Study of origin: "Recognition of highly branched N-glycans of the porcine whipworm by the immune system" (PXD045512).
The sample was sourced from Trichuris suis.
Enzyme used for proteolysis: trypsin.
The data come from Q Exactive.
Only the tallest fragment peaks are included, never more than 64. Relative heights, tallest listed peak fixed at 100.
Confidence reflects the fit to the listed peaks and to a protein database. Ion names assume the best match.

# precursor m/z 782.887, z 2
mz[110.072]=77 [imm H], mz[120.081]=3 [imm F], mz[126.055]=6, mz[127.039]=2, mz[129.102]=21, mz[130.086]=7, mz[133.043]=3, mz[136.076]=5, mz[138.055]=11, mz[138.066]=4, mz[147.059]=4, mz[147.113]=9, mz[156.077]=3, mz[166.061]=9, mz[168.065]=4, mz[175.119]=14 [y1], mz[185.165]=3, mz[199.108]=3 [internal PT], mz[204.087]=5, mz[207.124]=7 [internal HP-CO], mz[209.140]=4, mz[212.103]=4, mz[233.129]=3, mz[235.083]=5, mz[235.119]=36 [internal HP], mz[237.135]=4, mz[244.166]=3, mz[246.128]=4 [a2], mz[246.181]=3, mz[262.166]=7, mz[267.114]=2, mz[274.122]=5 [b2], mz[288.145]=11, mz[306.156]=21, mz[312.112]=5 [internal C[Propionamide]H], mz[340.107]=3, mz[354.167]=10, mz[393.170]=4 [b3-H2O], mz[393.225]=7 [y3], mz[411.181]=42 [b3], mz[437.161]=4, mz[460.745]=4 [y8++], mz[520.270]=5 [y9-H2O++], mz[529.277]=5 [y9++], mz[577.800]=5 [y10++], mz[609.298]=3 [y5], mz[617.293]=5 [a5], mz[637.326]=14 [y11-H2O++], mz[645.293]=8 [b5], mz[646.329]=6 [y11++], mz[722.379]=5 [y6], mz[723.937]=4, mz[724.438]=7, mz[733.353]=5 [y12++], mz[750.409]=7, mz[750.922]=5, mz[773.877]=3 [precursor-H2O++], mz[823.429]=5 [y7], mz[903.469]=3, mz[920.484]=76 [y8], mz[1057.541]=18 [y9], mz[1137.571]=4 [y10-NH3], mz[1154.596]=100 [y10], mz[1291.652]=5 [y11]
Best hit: VC[Propionamide]HPHPTLSEAFR [0.90]
Formula: C69H105N21O19S
Intensity explained: 70%
Precursor neutral mass: 1563.759 Da
Residues the ladder does not order: S9-E10, A11-F12